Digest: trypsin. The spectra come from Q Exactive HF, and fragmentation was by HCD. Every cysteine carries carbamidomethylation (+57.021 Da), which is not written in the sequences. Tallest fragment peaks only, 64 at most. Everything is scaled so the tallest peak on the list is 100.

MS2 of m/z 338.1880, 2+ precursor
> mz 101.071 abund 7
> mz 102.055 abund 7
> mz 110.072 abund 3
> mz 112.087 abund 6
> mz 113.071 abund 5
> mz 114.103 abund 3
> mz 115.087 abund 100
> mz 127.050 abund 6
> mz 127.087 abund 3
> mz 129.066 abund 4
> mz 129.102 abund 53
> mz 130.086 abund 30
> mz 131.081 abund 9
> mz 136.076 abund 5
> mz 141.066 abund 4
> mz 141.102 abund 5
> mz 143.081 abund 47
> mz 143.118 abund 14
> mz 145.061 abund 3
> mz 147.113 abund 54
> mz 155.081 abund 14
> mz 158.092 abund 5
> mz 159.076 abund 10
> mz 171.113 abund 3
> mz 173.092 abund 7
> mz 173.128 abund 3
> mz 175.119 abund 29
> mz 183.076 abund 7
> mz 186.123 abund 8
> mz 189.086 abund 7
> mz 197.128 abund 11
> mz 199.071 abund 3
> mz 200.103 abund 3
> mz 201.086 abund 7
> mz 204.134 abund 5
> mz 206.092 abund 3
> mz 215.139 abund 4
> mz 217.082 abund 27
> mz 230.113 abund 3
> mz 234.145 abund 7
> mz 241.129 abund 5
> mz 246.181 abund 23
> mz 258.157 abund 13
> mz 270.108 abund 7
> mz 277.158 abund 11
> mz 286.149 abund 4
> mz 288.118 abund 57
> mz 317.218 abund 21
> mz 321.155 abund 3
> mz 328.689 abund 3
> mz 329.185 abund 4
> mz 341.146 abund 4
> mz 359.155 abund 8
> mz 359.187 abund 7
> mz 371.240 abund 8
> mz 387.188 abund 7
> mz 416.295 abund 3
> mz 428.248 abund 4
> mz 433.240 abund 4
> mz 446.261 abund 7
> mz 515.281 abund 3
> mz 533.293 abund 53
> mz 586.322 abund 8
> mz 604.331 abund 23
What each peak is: 102.055 imm(E), 115.087 a2, 129.102 y1-H2O, 130.086 y1-NH3, 131.081 AS-CO internal, 141.066 AS-H2O internal, 143.081 b2, 143.118 AV-CO internal, 147.113 y1, 159.076 AS internal, 171.113 AV internal, 173.092 EA-CO internal, 183.076 EA-H2O internal, 189.086 SE-CO internal, 199.071 SE-H2O internal, 201.086 EA internal, 217.082 SE internal, 230.113 b3, 246.181 y2, 270.108 ASE-H2O internal, 288.118 ASE internal, 317.218 y3, 329.185 parent-H2O 2+, 341.146 b4-H2O, 359.155 b4, 387.188 SEAV internal, 428.248 y4-H2O, 446.261 y4, 515.281 y5-H2O, 533.293 y5, 586.322 y6-H2O, 604.331 y6
Interpretation: AASEAVK [0.99]
Formula: C28H50N8O11; Calculated mass: 674.3599 Da; Explained intensity: 75%; Backbone bonds with an ion: 6 of 6